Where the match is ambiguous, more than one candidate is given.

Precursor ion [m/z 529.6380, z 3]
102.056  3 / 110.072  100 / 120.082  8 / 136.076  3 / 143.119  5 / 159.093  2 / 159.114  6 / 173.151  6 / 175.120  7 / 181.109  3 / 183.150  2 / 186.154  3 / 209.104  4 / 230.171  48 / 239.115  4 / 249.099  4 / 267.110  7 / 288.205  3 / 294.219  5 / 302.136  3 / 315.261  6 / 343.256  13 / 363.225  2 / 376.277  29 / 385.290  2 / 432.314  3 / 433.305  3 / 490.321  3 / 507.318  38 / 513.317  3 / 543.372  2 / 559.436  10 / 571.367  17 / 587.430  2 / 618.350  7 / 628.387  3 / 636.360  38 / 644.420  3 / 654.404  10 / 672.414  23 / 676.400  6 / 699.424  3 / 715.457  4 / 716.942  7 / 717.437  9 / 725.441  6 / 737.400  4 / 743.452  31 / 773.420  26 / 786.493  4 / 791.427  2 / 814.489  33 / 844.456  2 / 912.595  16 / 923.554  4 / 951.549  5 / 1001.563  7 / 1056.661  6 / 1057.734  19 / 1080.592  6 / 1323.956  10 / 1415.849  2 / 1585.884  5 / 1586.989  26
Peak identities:
m/z 376.277: y1 +K[TMT6plex]
m/z 507.318: y2 +M
m/z 636.360: y3 +E
m/z 773.420: y4 +H
m/z 844.456: y5 +A
m/z 343.256: b1 +[TMT6plex]-L
m/z 571.367: b3 +VE
m/z 672.414: b4 +T
m/z 743.452: b5 +A
m/z 814.489: b6 +A
m/z 951.549: b7 +H
m/z 1080.592: b8 +E
m/z 618.350: y3-H2O
m/z 654.404: b4-H2O
m/z 725.441: b5-H2O
m/z 315.261: a1
m/z 543.372: a3
m/z 644.420: a4
m/z 715.457: a5
m/z 786.493: a6
m/z 923.554: a7
m/z 181.109: internal-AH-CO
m/z 209.104: internal-AH
m/z 239.115: internal-HE-CO
m/z 249.099: internal-HE-H2O
m/z 267.110: internal-HE
m/z 302.136: internal-ETA
m/z 102.056: immonium E
m/z 110.072: immonium H
m/z 230.171: whole tag
Call: [TMT6plex]-LVETAAHEMK[TMT6plex]
How sure: near certain, 99%
Monoisotopic mass: 1585.8904 Da
Error: +1.1 ppm
Intensity explained: 71%
Backbone bonds with an ion: 8 of 9
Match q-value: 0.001
Taxon: Cupriavidus necator
Order taken from the database: V2-E3

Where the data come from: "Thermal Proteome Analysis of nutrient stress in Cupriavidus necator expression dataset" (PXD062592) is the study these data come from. Source species: Cupriavidus necator H16. Experimental condition: strain: H16; material: cells. The protein sample was treated with trypsin for digestion. MS/MS acquired on Q Exactive. The peak lists were processed by MaxQuant, which moves fragments of known charge to their 1+ m/z.